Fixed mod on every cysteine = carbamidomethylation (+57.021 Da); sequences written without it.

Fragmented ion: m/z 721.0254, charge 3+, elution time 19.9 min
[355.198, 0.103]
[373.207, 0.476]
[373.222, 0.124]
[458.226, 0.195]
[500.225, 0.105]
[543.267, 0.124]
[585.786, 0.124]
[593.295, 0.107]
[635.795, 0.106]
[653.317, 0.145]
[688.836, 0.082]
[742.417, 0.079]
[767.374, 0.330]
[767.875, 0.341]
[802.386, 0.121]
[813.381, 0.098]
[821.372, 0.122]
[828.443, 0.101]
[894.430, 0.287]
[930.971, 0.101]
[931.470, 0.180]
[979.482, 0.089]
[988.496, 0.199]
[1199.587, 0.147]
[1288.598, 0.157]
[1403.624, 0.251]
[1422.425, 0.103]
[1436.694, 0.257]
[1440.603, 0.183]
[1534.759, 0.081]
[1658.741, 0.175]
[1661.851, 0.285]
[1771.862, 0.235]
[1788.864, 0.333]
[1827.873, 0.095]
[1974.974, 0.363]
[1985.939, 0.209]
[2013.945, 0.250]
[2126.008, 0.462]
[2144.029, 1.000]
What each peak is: {"373.207": "y(3) +PEK", "828.443": "y(8)", "593.295": "y(11)++ +HGY", "1436.694": "y(13) +HN", "767.374": "y(14)++ +P", "1661.851": "y(15) +K", "930.971": "y(17)++ +AQ", "1974.974": "y(18) +N", "500.225": "b(4)", "585.786": "b(10)++", "1788.864": "b(16)", "355.198": "y(3)-H2O", "979.482": "y(18)-NH3++", "1403.624": "b(12)-NH3", "1658.741": "b(15)-NH3", "1771.862": "b(16)-NH3", "767.875": "y(14)++ isotope", "931.470": "y(17)++ isotope"}
ID: WNAQKPHNHGYSPSALPEK (prob. 99%)
Calculated monoisotopic mass: 2160.0501 Da; Error: +2.0 ppm; Measured neutral mass: 2160.054 Da

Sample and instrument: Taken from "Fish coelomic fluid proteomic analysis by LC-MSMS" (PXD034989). Digestion: trypsin. The instrument was timsTOF Pro.